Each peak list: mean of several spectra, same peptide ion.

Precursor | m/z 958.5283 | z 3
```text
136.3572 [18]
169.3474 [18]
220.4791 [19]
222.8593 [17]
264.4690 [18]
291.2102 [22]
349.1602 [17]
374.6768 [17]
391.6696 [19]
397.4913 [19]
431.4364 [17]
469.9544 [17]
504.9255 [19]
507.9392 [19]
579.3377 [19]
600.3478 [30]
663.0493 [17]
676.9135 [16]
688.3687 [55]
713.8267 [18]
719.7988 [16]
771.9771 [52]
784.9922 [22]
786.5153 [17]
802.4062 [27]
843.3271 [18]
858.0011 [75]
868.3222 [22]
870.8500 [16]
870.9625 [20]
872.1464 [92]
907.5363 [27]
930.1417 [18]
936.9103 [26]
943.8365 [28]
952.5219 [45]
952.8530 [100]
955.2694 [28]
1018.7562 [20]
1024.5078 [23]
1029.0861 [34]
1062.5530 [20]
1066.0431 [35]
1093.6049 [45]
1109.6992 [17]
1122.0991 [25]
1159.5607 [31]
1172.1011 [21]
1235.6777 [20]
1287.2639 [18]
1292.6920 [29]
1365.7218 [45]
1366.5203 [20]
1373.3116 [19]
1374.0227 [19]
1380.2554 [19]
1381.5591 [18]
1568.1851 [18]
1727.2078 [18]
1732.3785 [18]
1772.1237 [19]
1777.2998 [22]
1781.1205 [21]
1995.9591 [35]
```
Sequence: (itraq4)-DK(itraq4)VIGQEVIK(itraq4)GDVNEEGPENK(itraq4) (90%)
PTMs: an iTRAQ 4-plex tag on the N-terminus, an iTRAQ 4-plex tag on K2, an iTRAQ 4-plex tag on K10 and an iTRAQ 4-plex tag on K21
Matched intensity: 38%
Bond coverage: 10 of 20
What each peak is: y_1 = 291.21, b_8++ = 579.34, y_5 = 688.37, b_10++ = 771.98, y_12++ = 802.41, b_12++ = 858.00, y_20+++ = 872.15, b_13++ = 907.54, precursor-H2O+++ = 952.52, precursor-NH3+++ = 952.85, b_15++ = 1029.09, b_16++ = 1093.60, b_17++ = 1122.10, y_9 = 1159.56

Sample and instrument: Source species: Plasmodium falciparum. Tandem mass spectra were obtained by HCD.